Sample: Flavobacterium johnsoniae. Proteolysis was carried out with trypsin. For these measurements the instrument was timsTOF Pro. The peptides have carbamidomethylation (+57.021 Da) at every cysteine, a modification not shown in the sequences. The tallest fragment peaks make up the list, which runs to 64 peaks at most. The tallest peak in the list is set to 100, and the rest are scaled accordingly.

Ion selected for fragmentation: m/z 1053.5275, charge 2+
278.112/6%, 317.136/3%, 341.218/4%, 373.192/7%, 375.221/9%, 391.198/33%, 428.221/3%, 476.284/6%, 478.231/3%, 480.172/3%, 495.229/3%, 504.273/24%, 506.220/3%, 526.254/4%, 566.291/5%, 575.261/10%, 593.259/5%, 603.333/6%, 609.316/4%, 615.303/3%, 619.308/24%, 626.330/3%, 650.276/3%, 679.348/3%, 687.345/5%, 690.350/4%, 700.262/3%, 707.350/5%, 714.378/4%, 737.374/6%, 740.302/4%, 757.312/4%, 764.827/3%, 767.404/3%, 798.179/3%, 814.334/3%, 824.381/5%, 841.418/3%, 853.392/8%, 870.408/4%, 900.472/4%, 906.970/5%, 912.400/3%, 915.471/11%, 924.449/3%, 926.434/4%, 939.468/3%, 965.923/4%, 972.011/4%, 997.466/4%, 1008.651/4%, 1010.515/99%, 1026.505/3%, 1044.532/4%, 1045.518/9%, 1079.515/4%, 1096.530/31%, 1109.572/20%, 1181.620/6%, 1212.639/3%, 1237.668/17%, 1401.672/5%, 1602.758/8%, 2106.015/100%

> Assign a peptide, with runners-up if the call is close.
YNLIDSYGAVPFYVEIDK
Confidence: 99%

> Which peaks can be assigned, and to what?
ion	m/z
b2	278.11
int(NLI)	341.22
b3-H2O	373.19
y3	375.22
b3	391.20
a4	476.28
b4	504.27
y5	603.33
b5	619.31
b8	926.43
y17(2+)	972.01
b9	997.47
y8	1010.52
parent-H2O(2+)	1044.53
b10-NH3	1079.52
b10	1096.53
y9	1109.57
y11	1237.67
b14	1602.76

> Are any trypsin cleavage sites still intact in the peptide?
None were missed.